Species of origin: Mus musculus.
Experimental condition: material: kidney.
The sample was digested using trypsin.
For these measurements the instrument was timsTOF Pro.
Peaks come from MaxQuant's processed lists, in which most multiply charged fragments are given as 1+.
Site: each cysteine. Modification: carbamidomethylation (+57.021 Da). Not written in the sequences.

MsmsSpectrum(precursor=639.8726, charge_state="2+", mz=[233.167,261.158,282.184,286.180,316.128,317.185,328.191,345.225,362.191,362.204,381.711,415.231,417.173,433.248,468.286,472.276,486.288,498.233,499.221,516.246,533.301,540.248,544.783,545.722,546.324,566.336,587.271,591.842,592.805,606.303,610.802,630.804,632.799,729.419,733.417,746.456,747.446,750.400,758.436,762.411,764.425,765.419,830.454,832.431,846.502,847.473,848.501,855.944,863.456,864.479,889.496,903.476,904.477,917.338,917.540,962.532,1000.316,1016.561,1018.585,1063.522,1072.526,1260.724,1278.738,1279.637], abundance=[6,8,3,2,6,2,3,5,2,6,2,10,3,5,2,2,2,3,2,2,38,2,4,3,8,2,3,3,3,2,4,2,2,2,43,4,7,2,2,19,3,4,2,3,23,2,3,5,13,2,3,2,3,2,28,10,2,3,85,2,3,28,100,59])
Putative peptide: FITALK[Lactyl]STGLR
How sure: 90%
Mods: lactylation on K6; Calculated monoisotopic mass: 1277.7343 Da; Mass error: -2.9 ppm; Backbone bonds with an ion: 7 of 10; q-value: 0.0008; Neutral mass: 1277.731 Da
Identified fragments:
* 233.17 = a2
* 261.16 = b2
* 345.23 = y3
* 362.20 = b3
* 415.23 = b4-H2O
* 433.25 = b4
* 472.28 = internal-ALK[Lactyl]S
* 486.29 = internal-TALK[Lactyl]
* 533.30 = y5
* 546.32 = b5
* 566.34 = y10++
* 729.42 = b6-NH3
* 733.42 = y6
* 846.50 = y7
* 917.54 = y8
* 1018.59 = y9
* 1278.74 = precursor